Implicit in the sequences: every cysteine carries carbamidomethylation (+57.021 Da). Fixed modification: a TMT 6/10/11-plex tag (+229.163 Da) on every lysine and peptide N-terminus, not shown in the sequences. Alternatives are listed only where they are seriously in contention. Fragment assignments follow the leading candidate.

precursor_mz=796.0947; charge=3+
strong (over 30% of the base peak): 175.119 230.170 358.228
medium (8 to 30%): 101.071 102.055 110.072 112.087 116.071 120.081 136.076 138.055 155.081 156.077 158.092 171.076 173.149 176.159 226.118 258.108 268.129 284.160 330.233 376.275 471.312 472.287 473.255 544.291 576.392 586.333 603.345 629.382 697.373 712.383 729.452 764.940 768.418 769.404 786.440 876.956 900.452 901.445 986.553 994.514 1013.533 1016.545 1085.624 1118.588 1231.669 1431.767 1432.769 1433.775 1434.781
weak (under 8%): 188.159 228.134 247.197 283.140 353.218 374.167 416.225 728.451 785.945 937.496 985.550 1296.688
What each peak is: y1 +R 175.119 | y4 +SGP 416.225 | y6 +GI 586.333 | y9 +GEQ 900.452 | y10 +I 1013.533 | y13 +P(ox)GL 1296.688 | y14++ +P 697.373 | b2 +GA 358.228 | b7 768.418 | y1-NH3 158.092 | a2 330.233 | internal GPA 226.118 | internal GPP(ox) 268.129 | internal QGP 283.140 | internal P(ox)GL 284.160 | Q immonium 101.071 | E immonium 102.055 | R-NH3 immonium 112.087 | tag ion 230.170
Candidate: GAQGPAGPAGPP(ox)GLIGEQGISGPR
Assignment confidence: low
Other contenders: -
Neutral mass: 2385.262 Da

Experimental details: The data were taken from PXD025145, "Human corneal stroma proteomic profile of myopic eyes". Organism of origin: Homo sapiens. Cross-sectional case-control study comparing the corneal stroma proteome of eyes with low versus high myopia, using lenticules removed during small incision lenticule extraction surgery. Nine eyes per group were pooled into three mixtures per group, labelled with TMT and analysed together in one multiplex split into fractions; key proteins were validated by PRM. Experimental condition: run type: fraction series; material: corneal stroma tissue (surgical lenticule); clinical group: myopia; tmt channels: low myopia (3 pools) and high myopia (3 pools); fraction: fraction 5. The proteins underwent trypsin digestion. Instrument used: Q Exactive. Fragmentation used: HCD.